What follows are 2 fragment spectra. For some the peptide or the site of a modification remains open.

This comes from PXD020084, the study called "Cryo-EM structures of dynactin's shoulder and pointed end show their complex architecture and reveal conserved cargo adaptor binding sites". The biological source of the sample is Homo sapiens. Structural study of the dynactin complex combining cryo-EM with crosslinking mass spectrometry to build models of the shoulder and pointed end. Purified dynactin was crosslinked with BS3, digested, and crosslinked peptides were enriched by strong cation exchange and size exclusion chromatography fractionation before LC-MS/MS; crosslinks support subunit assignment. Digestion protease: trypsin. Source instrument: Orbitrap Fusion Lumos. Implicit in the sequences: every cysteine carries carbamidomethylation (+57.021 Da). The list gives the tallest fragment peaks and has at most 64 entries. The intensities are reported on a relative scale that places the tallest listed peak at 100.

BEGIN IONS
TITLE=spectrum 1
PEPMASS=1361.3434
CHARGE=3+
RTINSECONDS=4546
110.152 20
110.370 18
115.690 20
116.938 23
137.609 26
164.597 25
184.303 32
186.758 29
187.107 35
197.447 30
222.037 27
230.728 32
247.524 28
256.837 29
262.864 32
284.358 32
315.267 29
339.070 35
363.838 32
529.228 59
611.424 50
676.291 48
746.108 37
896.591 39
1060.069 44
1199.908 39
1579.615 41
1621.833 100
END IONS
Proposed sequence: DVGGEAFYPLLEDDQSNLPHSNSNNELSAAATLPLIIR selected as M+1
Confidence in the match: 0.40
Also possible: DVGGEAFYPLLEDDQSNLPHSNSNN(deam)ELSAAATLPLIIR (confidence 0.05); DVGGEAFYPLLEDDQSNLPHSN(deam)SNNELSAAATLPLIIR (confidence 0.05); DVGGEAFYPLLEDDQSNLPHSNSN(deam)NELSAAATLPLIIR (confidence 0.05)
Deamidation and a 13C precursor both add about 1 Da.
Peak assignments for the first candidate: 187.107 a2; 529.228 b6; 611.424 y5; 676.291 b7; 896.591 y8; 1621.833 y30^2+

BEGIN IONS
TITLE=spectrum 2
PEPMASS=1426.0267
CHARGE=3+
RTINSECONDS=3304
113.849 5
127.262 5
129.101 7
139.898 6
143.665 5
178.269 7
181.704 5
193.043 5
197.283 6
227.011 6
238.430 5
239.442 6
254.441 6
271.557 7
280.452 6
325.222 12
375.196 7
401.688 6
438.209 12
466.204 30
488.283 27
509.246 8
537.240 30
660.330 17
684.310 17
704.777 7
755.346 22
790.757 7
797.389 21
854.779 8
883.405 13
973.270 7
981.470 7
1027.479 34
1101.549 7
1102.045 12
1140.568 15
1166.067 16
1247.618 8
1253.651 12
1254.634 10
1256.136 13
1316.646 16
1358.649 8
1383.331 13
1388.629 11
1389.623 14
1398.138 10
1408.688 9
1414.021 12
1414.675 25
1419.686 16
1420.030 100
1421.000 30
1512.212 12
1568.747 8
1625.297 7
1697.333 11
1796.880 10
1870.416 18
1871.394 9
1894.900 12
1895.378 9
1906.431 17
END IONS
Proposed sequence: EGAAHAFAQYN(deam)LDQFTPVKIEGYEDQVLITEHGDLGNGK
Confidence in the match: 0.50
Also possible: EGAAHAFAQYNLDQ(deam)FTPVKIEGYEDQVLITEHGDLGNGK (confidence 0.25)
The fragments leave the site open.
Peak assignments for the first candidate: 129.101 y1-H2O; 325.222 internal PVK; 375.196 y4; 438.209 a5; 466.204 b5; 488.283 y5; 509.246 a6; 537.240 b6; 660.330 y7; 684.310 b7; 755.346 b8; 797.389 y8; 883.405 b9; 981.470 b18^2+; 1027.479 y10; 1102.045 b20^2+; 1140.568 y11; 1247.618 y23-NH3^2+; 1253.651 y12; 1256.136 y23^2+; 1389.623 b13; 1420.030 prec-H2O^3+; 1512.212 b27^2+; 1568.747 b28^2+; 1625.297 b29^2+; 1697.333 y30^2+; 1796.880 y32^2+; 1870.416 y33^2+; 1894.900 b34^2+